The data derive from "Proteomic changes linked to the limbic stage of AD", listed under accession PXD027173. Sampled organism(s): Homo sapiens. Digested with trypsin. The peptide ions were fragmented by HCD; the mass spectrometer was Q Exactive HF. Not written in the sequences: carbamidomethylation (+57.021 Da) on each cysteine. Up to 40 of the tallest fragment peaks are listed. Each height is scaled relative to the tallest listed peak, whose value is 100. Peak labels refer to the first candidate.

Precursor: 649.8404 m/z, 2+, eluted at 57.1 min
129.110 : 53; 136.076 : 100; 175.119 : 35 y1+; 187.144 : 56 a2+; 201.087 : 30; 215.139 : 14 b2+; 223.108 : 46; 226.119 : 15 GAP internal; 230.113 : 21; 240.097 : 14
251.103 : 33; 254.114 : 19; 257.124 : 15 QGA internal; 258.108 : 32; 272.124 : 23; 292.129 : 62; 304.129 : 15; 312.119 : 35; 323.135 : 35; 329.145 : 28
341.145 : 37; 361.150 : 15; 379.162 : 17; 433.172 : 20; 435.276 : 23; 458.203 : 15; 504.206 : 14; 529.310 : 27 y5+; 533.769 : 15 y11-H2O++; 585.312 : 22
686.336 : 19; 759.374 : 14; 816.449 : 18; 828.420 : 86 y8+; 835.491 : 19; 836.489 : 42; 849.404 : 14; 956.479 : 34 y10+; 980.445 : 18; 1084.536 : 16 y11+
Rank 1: TIQGAPSDSGPLR
Certainty: probable, 85%
Bond coverage: 5 of 12; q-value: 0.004; Source protein: Amphiphysin (AMPH, P49418); Location: 244-256; Organism: Homo sapiens; Neutral mass: 1297.666 Da; Cleavage: one end was not made by the enzyme; Residues whose order the peaks leave open: T1-I2, G4-A5, P6-D8, S9-L12